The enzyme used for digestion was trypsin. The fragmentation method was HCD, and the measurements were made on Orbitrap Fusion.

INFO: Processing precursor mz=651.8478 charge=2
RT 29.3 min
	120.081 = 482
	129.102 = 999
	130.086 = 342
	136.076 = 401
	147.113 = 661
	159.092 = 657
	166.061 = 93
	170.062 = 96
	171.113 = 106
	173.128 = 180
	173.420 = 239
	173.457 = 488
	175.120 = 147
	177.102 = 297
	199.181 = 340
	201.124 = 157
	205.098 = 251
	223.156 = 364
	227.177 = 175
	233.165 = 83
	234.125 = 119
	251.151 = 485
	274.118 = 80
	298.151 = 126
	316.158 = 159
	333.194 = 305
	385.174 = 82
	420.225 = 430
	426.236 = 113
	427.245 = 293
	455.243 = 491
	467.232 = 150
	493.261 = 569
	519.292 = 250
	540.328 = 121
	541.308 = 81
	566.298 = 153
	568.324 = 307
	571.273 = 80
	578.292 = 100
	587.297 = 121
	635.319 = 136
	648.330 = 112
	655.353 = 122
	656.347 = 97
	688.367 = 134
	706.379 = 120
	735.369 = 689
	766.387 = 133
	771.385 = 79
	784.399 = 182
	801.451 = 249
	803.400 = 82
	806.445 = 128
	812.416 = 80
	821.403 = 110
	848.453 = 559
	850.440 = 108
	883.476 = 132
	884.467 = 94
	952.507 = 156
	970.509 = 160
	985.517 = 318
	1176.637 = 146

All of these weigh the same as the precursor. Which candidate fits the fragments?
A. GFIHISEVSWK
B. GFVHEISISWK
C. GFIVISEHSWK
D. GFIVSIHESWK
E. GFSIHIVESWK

Choice A (GFIHISEVSWK).

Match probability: 99%
Peak assignments: y1-H2O 129.10; y6 735.37; y1 147.11; immonium W 159.09; y8^2 493.26; y7 848.45; b4 455.24; int. IH 251.15; immonium F 120.08; y3 420.23; int. IH-CO 223.16; y1-NH3 130.09; y8 985.52; b5 568.32; y2 333.19; a2 177.10; a4 427.25; b2 205.10; y4 519.29; b7 784.40; int. IS-CO 173.13; b9 970.51; y5-NH3^2 316.16; int. IS 201.12; b9-H2O 952.51; b7-H2O 766.39; b8 883.48; b6 655.35; a5 540.33; y5 648.33; int. SW 274.12